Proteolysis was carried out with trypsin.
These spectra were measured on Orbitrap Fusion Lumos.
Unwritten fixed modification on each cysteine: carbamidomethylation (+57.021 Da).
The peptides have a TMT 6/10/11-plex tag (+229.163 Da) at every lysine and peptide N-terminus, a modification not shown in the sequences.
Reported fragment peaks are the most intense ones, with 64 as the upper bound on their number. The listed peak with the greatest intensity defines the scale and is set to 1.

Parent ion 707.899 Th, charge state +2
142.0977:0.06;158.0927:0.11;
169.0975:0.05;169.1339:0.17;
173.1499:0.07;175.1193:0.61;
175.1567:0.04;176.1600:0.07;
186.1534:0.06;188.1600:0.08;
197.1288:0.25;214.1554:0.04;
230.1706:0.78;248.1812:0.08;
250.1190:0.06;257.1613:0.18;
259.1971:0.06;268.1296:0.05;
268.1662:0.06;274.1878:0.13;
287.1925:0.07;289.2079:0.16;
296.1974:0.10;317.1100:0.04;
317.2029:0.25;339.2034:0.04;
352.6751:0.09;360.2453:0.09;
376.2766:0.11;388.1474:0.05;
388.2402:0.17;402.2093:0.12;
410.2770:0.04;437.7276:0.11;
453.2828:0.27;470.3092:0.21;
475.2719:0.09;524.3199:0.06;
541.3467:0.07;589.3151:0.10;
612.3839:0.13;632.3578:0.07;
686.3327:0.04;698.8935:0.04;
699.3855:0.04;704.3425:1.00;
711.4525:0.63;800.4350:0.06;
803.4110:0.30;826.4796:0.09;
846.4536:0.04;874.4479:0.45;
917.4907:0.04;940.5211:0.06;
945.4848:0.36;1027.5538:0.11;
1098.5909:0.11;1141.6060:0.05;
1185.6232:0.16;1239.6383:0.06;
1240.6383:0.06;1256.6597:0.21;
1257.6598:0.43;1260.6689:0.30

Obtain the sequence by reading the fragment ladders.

With a charge of 2+, the precursor at m/z 707.899 amounts to 1413.783 Da as a neutral molecule.

Reading the y ions from the C-terminus, with water plus a proton (19.018) as the start:
y1 175.1193: +156.1015 = R
y2 274.1878: +99.0685 = V
y4 470.3092: +196.1214 = possibly P + V
y5 541.3467: +71.0375 = A
y6 612.3839: +71.0372 = A
y7 711.4525: +99.0686 = V
y8 826.4796: +115.0271 = D
y9 940.5211: +114.0415 = N
y10 1027.5538: +87.0327 = S
y11 1098.5909: +71.0371 = A
Delta mass, final y ion to intact peptide (MH+): 316.20 = S with the terminal +229.16

b ladder, starting at 1.007 for a proton, read from the N-terminus:
b1 317.2029: +316.1956 = S with the terminal +229.16
b2 388.2402: +71.0373 = A
b3 475.2719: +87.0317 = S
b4 589.3151: +114.0432 = N
b5 704.3425: +115.0274 = D
b6 803.4110: +99.0685 = V
b7 874.4479: +71.0369 = A
b8 945.4848: +71.0369 = A
b10 1141.6060: +196.1212 = possibly P + V
Delta (MH+ - H2O - last b): 255.17 = possibly R + V

Combined: SASNDVAA[196.1212]VR. These steps give only the mass of each gap.

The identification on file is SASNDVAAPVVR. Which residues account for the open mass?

PV accounts for the 196.1212 gap (calc. 196.121).
Its calculated mass is 1413.778 Da, and the precursor gives 1413.783.

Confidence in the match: firm, 99%
Matched peaks:
ion	m/z
y_1-NH3+	158.0927
internal AP	169.0975
internal PV-CO	169.1339
y_1+	175.1193
internal PV	197.1288
intact tag	230.1706
y_2-NH3+	257.1613
internal APV	268.1662
y_2+	274.1878
a_1+	289.2079
internal PVV	296.1974
internal SND	317.1100
b_1+	317.2029
internal VAAP	339.2034
a_2+	360.2453
internal ASND	388.1474
b_2+	388.2402
y_4-NH3+	453.2828
y_4+	470.3092
b_3+	475.2719
y_5-NH3+	524.3199
y_5+	541.3467
b_4+	589.3151
y_6+	612.3839
b_5-H2O+	686.3327
parent-H2O++	698.8935
parent-NH3++	699.3855
b_5+	704.3425
y_7+	711.4525
b_6+	803.4110
y_8+	826.4796
a_7+	846.4536
b_7+	874.4479
a_8+	917.4907
y_9+	940.5211
b_8+	945.4848
y_10+	1027.5538
y_11+	1098.5909
b_10+	1141.6060